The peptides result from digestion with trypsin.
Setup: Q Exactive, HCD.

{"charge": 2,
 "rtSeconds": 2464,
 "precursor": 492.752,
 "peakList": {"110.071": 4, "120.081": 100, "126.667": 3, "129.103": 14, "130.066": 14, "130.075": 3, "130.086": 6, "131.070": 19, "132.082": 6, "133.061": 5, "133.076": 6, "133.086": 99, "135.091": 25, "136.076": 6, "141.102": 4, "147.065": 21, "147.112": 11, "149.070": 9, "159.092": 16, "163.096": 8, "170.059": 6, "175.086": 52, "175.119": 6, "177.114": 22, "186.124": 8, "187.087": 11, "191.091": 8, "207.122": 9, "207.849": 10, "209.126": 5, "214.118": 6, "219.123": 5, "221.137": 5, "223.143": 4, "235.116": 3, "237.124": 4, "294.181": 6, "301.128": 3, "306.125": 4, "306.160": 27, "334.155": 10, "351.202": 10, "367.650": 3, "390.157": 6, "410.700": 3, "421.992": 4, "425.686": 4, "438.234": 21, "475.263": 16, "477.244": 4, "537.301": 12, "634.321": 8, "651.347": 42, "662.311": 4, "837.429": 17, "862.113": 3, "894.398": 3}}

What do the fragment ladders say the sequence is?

At charge 2+, a precursor m/z of 492.752 gives a neutral mass of 983.489 Da.

y-ion series, C-terminus onward, starting at 19.018 (water plus a proton):
y1 147.112: +128.094 = K
y2 294.181: +147.069 = F
y3 351.202: +57.021 = G
y4 438.234: +87.032 = S
y5 537.301: +99.067 = V
y6 651.347: +114.046 = N
y7 837.429: +186.082 = W
From the final y ion to the whole peptide (MH+): 147.07 = F

The peptide that matches is FWNVSGFK, with a calculated mass of 983.487 Da.

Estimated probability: 0.99
Assigned peaks:
147.11  y(1)
294.18  y(2)
351.20  y(3)
438.23  y(4)
537.30  y(5)
651.35  y(6)
837.43  y(7)
334.16  b(2)
129.10  y(1)-H2O
130.09  y(1)-NH3
634.32  y(6)-NH3
410.70  y(7)-NH3++
306.16  a(2)
120.08  F immonium
159.09  W immonium